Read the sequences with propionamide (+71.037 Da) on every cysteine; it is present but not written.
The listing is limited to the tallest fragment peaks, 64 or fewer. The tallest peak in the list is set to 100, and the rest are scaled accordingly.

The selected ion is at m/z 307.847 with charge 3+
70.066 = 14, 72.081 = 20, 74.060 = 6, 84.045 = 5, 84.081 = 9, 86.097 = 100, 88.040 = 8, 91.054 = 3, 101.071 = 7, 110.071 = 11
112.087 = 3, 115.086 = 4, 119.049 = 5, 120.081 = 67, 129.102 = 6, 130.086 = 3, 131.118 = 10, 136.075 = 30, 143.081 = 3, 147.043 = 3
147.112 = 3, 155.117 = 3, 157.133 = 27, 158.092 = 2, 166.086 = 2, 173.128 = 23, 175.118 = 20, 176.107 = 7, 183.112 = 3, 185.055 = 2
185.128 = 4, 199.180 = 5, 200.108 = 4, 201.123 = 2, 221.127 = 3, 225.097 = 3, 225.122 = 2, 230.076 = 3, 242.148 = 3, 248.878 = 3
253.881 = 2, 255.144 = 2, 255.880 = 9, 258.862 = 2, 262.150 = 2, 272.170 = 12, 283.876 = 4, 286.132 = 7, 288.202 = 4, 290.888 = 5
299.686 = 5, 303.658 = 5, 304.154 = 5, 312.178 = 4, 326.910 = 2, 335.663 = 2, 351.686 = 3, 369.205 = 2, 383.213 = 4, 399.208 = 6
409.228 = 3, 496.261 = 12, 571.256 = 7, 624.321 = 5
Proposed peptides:
* ALLQSHPR, 99%
Theoretical neutral mass: 920.5192 Da | Matched intensity: 44% | Protein: Carnitine O-acetyltransferase (CRAT, P43155) | Precursor neutral mass: 920.519 Da | Order not fixed by the main ion series: A1-L2
Fragment assignments:
70.066 = 14 "imm(P)", 72.081 = 20 "?", 74.060 = 6 "?", 84.045 = 5 "imm(Q-NH3)", 84.081 = 9 "?", 86.097 = 100 "imm(L/I)", 88.040 = 8 "?", 91.054 = 3 "?", 101.071 = 7 "imm(Q)", 110.071 = 11 "imm(H)"
112.087 = 3 "imm(R-NH3)", 115.086 = 4 "?", 119.049 = 5 "?", 120.081 = 67 "?", 129.102 = 6 "?", 130.086 = 3 "?", 131.118 = 10 "?", 136.075 = 30 "?", 143.081 = 3 "?", 147.043 = 3 "?"
147.112 = 3 "?", 155.117 = 3 "?", 157.133 = 27 "a(2)", 158.092 = 2 "y(1)-NH3", 166.086 = 2 "?", 173.128 = 23 "?", 175.118 = 20 "y(1)", 176.107 = 7 "?", 183.112 = 3 "?", 185.055 = 2 "?"
185.128 = 4 "b(2)", 199.180 = 5 "?", 200.108 = 4 "?", 201.123 = 2 "?", 221.127 = 3 "?", 225.097 = 3 "internal-SH", 225.122 = 2 "?", 230.076 = 3 "?", 242.148 = 3 "internal-LQ", 248.878 = 3 "?"
253.881 = 2 "?", 255.144 = 2 "y(2)-NH3", 255.880 = 9 "?", 258.862 = 2 "?", 262.150 = 2 "?", 272.170 = 12 "y(2)", 283.876 = 4 "?", 286.132 = 7 "?", 288.202 = 4 "?", 290.888 = 5 "?"
299.686 = 5 "?", 303.658 = 5 "y(5)-H2O^2", 304.154 = 5 "y(5)-NH3^2", 312.178 = 4 "?", 326.910 = 2 "?", 335.663 = 2 "?", 351.686 = 3 "?", 369.205 = 2 "y(6)^2", 383.213 = 4 "?", 399.208 = 6 "?"
409.228 = 3 "y(3)", 496.261 = 12 "y(4)", 571.256 = 7 "?", 624.321 = 5 "y(5)"

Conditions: The sample analysed here came from Homo sapiens. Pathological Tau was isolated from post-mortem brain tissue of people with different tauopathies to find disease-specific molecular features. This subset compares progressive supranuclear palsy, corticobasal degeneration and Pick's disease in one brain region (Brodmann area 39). Sample conditions: material: brain tissue, Brodmann area 39; extract: sarkosyl-insoluble fraction; clinical group: corticobasal degeneration. Proteins were digested with trypsin. Acquired on Q Exactive HF with HCD.